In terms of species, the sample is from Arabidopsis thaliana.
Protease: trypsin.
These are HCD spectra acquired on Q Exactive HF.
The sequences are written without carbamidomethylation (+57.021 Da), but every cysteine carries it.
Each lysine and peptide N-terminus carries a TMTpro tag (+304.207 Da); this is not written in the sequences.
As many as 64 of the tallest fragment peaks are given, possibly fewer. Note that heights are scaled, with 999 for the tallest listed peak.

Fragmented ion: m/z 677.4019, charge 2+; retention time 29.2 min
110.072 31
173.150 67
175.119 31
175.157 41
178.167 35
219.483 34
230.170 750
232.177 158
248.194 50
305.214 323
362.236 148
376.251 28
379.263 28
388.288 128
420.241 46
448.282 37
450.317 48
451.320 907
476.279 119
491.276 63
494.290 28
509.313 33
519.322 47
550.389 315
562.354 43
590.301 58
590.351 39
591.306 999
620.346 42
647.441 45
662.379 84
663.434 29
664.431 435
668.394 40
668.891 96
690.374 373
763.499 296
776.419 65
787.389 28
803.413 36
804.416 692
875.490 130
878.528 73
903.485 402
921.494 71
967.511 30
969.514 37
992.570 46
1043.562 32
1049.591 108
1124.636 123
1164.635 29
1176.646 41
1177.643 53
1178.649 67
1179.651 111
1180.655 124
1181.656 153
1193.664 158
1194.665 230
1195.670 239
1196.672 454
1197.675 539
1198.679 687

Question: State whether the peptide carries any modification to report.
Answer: None.

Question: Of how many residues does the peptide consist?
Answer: Residues: 7.

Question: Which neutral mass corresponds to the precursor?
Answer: M = (m/z − 1.00728) × 2 = 1352.789 Da.

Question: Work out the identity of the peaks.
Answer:
  451.320 y1 +K
  550.389 y2 +V
  664.431 y3 +N
  763.499 y4 +V
  878.528 y5 +D
  992.570 y6 +N
  362.236 b1 +G
  476.279 b2 +N
  591.306 b3 +D
  690.374 b4 +V
  804.416 b5 +N
  903.485 b6 +V
  787.389 b5-NH3
  448.282 a2
  662.379 a4
  776.419 a5
  875.490 a6
  668.394 parent-H2O(2+)
  668.891 parent-NH3(2+)
  305.214 whole tag

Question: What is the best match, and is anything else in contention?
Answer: GNDVNVK
Estimated probability: 99%

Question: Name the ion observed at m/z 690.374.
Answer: That's b4 at m/z 690.374, in other words the first 4 residues (GNDV), charge 1+.

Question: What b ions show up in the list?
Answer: b1, b2, b3, b4, b5 and b6.